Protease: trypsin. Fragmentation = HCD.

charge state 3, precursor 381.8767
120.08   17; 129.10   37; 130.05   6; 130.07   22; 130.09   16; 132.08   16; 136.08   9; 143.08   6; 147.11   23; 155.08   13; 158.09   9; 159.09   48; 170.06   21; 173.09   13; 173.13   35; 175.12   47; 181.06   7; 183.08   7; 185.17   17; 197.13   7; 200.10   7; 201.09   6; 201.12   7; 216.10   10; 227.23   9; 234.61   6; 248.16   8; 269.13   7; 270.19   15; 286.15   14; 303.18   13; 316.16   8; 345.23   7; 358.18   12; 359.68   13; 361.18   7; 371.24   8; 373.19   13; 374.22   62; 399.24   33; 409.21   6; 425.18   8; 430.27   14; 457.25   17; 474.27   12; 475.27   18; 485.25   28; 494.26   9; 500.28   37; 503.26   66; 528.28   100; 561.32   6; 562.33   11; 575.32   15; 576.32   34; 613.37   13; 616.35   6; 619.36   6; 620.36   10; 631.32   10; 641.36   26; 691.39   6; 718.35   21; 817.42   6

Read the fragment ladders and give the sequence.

The precursor at m/z 381.8767 with charge 3+ has a neutral mass of 1142.608 Da.

y series, C-terminal end first, starting from the mass of water plus a proton (19.018):
y1 175.12: +156.10 = R
y2 303.18: +128.06 = Q
y3 374.22: +71.04 = A
y4 503.26: +129.04 = E
y5 616.35: +113.09 = L/I
MH+ exceeds the last y ion by 527.27, corresponding to residues not identified by this step

For the b series, read from the N-terminus and start from a proton (1.007):
b2 270.19: +269.18 = a gap, perhaps L/I + R
b3 399.24: +129.05 = E
b4 528.28: +129.04 = E
b5 641.36: +113.08 = L/I

That gives [gap 269.18]EELEAQR; these steps do not settle the rest. Each L may be isoleucine.

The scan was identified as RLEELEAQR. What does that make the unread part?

269.18 = RL (calculated 269.185)
Calculated mass 1142.604 Da; observed 1142.608 Da.

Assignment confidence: high
Peak identities:
- y1+, 175.12
- y2+, 303.18
- y3+, 374.22
- y4+, 503.26
- y5+, 616.35
- y8++, 494.26
- b2+, 270.19
- b3+, 399.24
- b4+, 528.28
- b5+, 641.36
- y1-NH3+, 158.09
- y2-NH3+, 286.15
- y4-H2O+, 485.25
- a3+, 371.24
- a4+, 500.28
- a5+, 613.37